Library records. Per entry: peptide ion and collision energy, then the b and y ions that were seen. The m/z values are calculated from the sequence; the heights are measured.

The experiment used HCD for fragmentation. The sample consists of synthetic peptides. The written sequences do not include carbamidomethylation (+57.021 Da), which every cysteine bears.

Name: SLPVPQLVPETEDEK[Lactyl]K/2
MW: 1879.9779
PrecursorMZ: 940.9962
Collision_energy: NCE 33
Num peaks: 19
147.1128 6 y1+
201.1234 6 b2+
298.1761 18 b3+
347.2289 5 y2+
397.2445 3 b4+
476.2715 2 y3+
591.2985 4 y4+
720.3410 1 y5+
735.4399 1 b7+
742.8776 12 y12++
821.3887 6 y6+
950.4313 1 y7+
1047.4840 100 y8+
1146.5525 18 y9+
1259.6366 15 y10+
1387.6951 3 y11+
1484.7479 32 y12+
1583.8163 1 y13+
1680.8690 1 y14+

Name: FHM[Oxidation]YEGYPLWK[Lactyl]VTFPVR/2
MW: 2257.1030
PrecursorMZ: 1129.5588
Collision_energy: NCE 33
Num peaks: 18
175.1190 18 y1+
285.1346 100 b2+
371.2401 17 y3+
432.1700 26 b3+
518.3085 10 y4+
595.2333 3 b4+
619.3562 14 y5+
718.4246 15 y6+
781.2974 8 b6+
918.5407 14 y7+
944.3607 5 b7+
1104.6200 12 y8+
1217.7041 5 y9+
1314.7568 83 y10+
1477.8202 7 y11+
1534.8417 38 y12+
1663.8843 12 y13+
1826.9476 15 y14+

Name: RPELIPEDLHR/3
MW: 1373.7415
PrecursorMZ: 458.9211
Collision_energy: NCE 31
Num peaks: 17
156.5926 2 y2++
175.1190 70 y1+
192.1055 4 b3++
213.1346 6 y3++
248.6475 2 b4++
254.1611 4 b2+
305.1896 9 b5++
312.1779 10 y2+
383.2037 41 b3+
383.6957 37 y6++
425.2619 10 y3+
496.2878 100 b4+
540.2889 39 y4+
609.3719 67 b5+
669.3315 21 y5+
766.3842 72 y6+
950.4942 8 b8+

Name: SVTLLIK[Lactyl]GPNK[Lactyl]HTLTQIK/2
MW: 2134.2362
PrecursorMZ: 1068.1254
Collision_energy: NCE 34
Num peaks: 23
147.1128 9 y1+
187.1077 26 b2+
260.1969 9 y2+
288.1554 60 b3+
388.2554 3 y3+
401.2395 60 b4+
489.3031 14 y4+
514.3235 41 b5+
602.3872 11 y5+
627.4076 7 b6+
654.8671 5 y11++
703.4349 21 y6+
754.9252 6 y12++
811.4672 5 y13++
840.4938 28 y7+
1040.6099 8 y8+
1154.6528 3 y9+
1251.7056 34 y10+
1308.7271 100 y11+
1432.8158 2 b12+
1508.8431 58 y12+
1621.9271 26 y13+
1735.0112 10 y14+

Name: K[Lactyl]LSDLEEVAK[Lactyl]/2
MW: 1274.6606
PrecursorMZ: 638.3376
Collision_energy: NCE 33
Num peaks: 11
314.2074 5 b2+
389.2395 34 y3+
401.2395 7 b3+
516.2664 10 b4+
518.2820 29 y4+
647.3246 45 y5+
758.3931 3 b6+
760.4087 49 y6+
887.4357 7 b7+
1057.5411 8 b9+
1075.5518 100 y9+

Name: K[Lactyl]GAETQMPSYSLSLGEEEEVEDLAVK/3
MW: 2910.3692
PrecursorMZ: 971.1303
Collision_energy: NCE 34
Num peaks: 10
147.1128 97 y1+
246.1812 100 y2+
258.1448 2 b2+
329.1819 4 b3+
516.2664 3 y9++
1031.5255 26 y9+
1047.5099 6 y19++
1165.5194 10 b10+
1333.6049 46 b24++
1383.1392 7 b25++

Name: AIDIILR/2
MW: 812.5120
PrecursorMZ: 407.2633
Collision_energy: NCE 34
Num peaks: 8
175.1190 27 y1+
185.1284 15 b2+
288.2030 7 y2+
300.1554 7 b3+
401.2871 19 y3+
514.3712 36 y4+
629.3981 100 y5+
742.4822 3 y6+

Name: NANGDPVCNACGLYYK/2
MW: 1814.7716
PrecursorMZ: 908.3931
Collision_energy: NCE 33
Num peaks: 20
147.1128 20 y1+
186.0873 44 b2+
300.1302 11 b3+
310.1761 31 y2+
357.1517 13 b4+
472.1786 14 b5+
473.2395 26 y3+
586.3235 6 y4+
643.3450 21 y5+
668.2998 4 b7+
672.8074 27 y11++
803.3756 31 y6+
874.4128 20 y7+
988.4557 30 y8+
1148.4863 68 y9+
1247.5547 13 y10+
1344.6075 100 y11+
1459.6344 8 y12+
1516.6559 10 y13+
1630.6989 3 y14+